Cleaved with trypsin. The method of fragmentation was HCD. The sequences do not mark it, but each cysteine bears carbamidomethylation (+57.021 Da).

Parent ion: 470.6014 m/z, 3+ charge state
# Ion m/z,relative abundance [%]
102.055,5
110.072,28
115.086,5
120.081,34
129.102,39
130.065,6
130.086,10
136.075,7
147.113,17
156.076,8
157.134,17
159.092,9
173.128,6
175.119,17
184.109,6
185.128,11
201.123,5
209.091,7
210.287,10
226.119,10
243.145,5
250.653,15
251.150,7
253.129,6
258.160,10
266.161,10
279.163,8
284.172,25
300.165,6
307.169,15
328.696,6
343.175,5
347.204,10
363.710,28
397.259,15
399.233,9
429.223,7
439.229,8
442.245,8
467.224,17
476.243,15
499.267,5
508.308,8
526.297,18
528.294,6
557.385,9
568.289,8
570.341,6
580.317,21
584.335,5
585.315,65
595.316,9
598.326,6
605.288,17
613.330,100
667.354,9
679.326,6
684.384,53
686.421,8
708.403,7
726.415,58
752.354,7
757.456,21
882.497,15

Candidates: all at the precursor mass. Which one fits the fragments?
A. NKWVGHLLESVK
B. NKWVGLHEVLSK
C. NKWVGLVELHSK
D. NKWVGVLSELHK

It is D, NKWVGVLSELHK. Looking at matched b and y ions, we get 7 for A, 7 for B, 10 for C and 16 for D.

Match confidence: 99%
Peaks accounted for:
  102.055 imm. E
  110.072 imm. H
  129.102 y1-18
  130.086 y1-17
  147.113 y1
  159.092 imm. W
  173.128 internal-LS-28
  201.123 internal-LS
  226.119 b2-17
  243.145 b2
  251.150 internal-LH
  266.161 y2-18
  284.172 y2
  307.169 y5^2
  343.175 internal-WVG
  363.710 y6^2
  397.259 y3
  399.233 b7^2
  429.223 b3
  442.245 internal-WVGV
  467.224 internal-SELH
  526.297 y4
  528.294 b4
  568.289 b5-17
  584.335 y10^2
  585.315 b5
  595.316 y5-18
  613.330 y5
  667.354 b6-17
  684.384 b6
  708.403 y6-18
  726.415 y6
  882.497 y8